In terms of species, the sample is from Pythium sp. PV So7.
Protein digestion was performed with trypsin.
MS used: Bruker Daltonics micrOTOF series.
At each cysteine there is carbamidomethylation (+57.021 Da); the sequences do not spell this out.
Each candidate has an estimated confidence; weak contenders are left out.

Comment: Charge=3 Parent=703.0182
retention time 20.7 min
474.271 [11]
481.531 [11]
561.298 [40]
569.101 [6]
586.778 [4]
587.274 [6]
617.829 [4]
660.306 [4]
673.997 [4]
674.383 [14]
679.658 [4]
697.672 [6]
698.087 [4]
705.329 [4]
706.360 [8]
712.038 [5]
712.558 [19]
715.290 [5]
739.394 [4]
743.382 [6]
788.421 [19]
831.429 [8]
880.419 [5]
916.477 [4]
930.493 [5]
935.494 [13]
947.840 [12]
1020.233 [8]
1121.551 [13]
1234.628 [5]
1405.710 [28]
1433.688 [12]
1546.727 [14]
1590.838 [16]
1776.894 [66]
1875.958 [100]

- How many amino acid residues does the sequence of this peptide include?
  It contains 19 residues.

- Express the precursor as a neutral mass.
  2106.033 Da, which is the difference m/z − 1.00728 multiplied by 3.

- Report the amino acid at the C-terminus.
  R (arginine).

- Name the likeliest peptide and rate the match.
  ACVDANNKLGEFNISGIER
Confidence: near certain, 99%

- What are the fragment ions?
  474.27 y4+; 561.30 y5+; 586.78 b11++; 617.83 y11++; 660.31 b12++; 674.38 y6+; 788.42 y7+; 831.43 y15++; 880.42 y16-NH3++; 935.49 y8+; 1121.55 y10+; 1234.63 y11+; 1546.73 b14+; 1590.84 y14+; 1776.89 y16+; 1875.96 y17+

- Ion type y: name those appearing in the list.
  y4, y5, y6, y7, y8, y10, y11, y14, y15, y16 and y17.

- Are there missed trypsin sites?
  n = 1; after K8.